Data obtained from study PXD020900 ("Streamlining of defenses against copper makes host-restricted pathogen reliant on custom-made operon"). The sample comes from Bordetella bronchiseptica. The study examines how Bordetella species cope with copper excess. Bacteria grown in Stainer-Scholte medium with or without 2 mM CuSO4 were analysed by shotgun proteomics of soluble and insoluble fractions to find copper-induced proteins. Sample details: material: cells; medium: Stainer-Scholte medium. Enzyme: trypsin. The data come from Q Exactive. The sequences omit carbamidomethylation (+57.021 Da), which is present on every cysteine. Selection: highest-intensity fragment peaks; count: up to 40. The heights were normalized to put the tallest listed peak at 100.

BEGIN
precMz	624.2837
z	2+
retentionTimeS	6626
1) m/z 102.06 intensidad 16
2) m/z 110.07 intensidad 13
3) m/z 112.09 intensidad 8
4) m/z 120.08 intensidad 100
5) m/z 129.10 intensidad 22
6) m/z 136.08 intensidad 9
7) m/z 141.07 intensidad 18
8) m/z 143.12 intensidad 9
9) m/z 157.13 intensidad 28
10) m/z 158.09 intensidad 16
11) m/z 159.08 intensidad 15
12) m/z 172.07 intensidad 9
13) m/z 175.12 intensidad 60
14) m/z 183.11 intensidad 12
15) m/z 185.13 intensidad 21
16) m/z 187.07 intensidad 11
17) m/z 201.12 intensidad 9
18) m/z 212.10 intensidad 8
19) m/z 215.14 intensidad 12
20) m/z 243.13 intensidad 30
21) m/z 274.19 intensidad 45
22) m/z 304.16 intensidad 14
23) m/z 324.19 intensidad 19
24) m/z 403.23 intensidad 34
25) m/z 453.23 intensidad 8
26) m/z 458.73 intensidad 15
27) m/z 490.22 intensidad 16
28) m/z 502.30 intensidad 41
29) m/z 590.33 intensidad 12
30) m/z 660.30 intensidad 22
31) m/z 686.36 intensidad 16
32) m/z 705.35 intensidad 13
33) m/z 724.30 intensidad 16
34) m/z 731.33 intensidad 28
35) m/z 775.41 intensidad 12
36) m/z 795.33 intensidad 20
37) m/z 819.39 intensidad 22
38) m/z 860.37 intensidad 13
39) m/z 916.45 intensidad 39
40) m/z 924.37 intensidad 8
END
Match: (-17.03)-QVLEASM(+15.99)GEER (prob. 99%)
Elemental formula: C50H82N14O21S; Intensity explained: 33%; Backbone bonds with an ion: 6 of 10
What each peak is: 175.12 y1 | 731.33 y7-CH4SO | 660.30 y6-CH4SO | 795.33 y7 | 324.19 b3 | 158.09 y1-NH3 | 102.06 imm(E) | 490.22 y4 | 724.30 y6 | 304.16 y2 | 860.37 y8-CH4SO | 183.11 a2 | 453.23 b4 | 924.37 y8 | 112.09 imm(R-NH3)